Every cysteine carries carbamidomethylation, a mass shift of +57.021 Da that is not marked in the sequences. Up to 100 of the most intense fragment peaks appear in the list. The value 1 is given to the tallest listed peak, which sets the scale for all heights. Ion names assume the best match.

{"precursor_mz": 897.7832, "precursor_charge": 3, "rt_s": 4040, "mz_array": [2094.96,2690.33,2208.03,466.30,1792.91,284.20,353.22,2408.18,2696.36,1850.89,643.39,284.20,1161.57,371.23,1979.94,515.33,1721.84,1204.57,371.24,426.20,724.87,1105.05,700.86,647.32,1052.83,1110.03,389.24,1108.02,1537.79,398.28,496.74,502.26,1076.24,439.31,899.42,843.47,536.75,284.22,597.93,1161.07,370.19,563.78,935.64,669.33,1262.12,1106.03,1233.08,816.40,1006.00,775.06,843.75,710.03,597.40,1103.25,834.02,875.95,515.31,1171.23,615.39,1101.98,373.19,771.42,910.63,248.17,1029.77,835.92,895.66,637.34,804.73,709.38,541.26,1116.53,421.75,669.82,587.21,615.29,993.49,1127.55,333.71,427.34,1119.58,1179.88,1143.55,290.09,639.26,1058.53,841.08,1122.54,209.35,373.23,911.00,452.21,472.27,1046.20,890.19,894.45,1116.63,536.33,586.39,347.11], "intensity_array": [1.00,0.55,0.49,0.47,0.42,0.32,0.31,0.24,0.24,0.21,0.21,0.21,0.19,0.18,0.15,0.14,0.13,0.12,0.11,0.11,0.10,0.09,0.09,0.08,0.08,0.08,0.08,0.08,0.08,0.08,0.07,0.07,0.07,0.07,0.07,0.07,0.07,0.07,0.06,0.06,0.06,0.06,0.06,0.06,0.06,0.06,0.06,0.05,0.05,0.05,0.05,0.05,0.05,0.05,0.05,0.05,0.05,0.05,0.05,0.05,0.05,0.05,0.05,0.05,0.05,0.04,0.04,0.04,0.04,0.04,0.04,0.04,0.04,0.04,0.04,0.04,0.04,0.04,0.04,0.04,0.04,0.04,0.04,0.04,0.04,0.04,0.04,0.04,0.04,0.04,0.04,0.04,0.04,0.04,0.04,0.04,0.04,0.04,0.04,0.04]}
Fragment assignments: 389.24 is y(3); 637.34 is y(5); 724.87 is y(13)++; 1721.84 is y(15); 1850.89 is y(16); 1979.94 is y(17); 2094.96 is y(18); 2208.03 is y(19); 1161.07 is y(20)++; 2408.18 is y(21); 1204.57 is y(21)++; 841.08 is y(22)+++; 284.20 is b(3); 371.23 is b(4); 597.40 is b(6); 353.22 is b(4)-H2O; 466.30 is b(5)-H2O; 1143.55 is b(21)-NH3++
Candidate sequences:
1) GIISILDEECLRPGDASDITFLEK (90%)
Mods: only the fixed ones
Precursor error: -7.3 ppm
Backbone bonds with an ion: 11 of 23
Residues whose order the peaks leave open: G1-I2, C10-L11, R12-I19, T20-F21, L22-K24

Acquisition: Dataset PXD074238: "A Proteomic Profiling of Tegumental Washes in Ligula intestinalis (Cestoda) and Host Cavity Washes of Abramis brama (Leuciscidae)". The sample: extract: PBS wash with protease inhibitors. The digestion used trypsin. The instrument in this experiment was timsTOF Pro.